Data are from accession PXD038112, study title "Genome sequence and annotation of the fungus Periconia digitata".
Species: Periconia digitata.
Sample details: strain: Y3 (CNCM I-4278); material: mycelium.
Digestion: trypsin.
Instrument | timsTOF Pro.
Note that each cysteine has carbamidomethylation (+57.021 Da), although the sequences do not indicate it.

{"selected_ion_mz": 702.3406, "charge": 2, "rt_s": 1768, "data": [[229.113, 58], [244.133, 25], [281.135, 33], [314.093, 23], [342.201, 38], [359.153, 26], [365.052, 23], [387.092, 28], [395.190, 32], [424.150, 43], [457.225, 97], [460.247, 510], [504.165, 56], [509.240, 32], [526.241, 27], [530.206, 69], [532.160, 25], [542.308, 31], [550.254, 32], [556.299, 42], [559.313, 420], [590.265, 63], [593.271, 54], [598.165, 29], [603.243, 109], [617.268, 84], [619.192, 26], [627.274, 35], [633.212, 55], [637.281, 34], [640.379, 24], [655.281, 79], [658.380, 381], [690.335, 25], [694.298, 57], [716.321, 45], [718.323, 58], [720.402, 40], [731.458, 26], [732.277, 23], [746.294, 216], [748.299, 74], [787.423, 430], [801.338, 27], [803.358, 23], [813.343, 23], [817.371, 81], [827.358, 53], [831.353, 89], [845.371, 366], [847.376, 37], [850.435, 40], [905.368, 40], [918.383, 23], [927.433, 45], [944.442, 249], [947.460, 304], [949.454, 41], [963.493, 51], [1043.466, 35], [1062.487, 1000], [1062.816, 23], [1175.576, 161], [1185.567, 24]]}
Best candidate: DLIDCEVVPTSR - very high, 99%
Molecular formula: C58H98N16O22S | Calculated monoisotopic mass: 1402.6762 Da | Explained intensity: 69% | Taxon: Periconia digitata | Neutral mass: 1402.667 Da | Order taken from the database: D1-L2, P9-R12
Peak assignments:
* 460.25 = y4
* 559.31 = y5
* 658.38 = y6
* 787.42 = y7
* 947.46 = y8
* 1062.49 = y9
* 1175.58 = y10
* 342.20 = b3
* 457.23 = b4
* 617.27 = b5
* 746.29 = b6
* 845.37 = b7
* 944.44 = b8
* 640.38 = y6-H2O
* 827.36 = b7-H2O
* 817.37 = a7